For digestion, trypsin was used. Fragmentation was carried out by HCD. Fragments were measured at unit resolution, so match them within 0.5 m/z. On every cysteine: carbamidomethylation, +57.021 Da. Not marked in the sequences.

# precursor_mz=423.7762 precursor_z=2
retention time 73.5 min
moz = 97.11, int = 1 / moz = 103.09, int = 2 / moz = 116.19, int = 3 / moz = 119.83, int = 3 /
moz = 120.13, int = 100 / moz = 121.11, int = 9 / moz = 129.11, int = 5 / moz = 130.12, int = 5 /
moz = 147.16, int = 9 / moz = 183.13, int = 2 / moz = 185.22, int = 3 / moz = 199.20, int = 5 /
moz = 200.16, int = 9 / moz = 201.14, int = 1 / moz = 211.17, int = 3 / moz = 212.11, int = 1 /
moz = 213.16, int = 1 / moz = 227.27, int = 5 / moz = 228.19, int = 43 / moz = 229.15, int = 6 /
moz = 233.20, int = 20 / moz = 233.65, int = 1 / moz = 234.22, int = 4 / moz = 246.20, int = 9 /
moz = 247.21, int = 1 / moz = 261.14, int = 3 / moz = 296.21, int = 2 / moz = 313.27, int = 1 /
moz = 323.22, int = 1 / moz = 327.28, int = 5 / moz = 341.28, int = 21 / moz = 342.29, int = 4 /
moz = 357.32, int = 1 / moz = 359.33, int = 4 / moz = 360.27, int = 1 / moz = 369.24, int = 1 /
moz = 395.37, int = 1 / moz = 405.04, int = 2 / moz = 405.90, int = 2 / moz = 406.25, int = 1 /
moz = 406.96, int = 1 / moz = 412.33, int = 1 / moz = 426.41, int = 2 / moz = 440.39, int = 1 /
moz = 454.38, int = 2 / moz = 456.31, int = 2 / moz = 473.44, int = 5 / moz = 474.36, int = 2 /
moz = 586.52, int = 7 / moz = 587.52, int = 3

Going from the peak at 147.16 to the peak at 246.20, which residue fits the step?
The peaks are 99.04 apart, matching valine (V) with residue mass 99.07.

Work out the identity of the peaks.
y1 = 147.16, y2 = 246.20, y3 = 359.33, y4 = 473.44, y5 = 586.52, b2 = 261.14, y1-H2O = 129.11, y2-H2O = 228.19, y3-H2O = 341.28, a2 = 233.20, y3 iso1 = 360.27, y4 iso1 = 474.36, y5 iso1 = 587.52

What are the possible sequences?
FLINLVK
Assignment confidence: very strong

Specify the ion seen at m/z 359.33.
m/z 359.33: y3, the last 3 residues (LVK), charge 1+.

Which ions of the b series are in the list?
b2.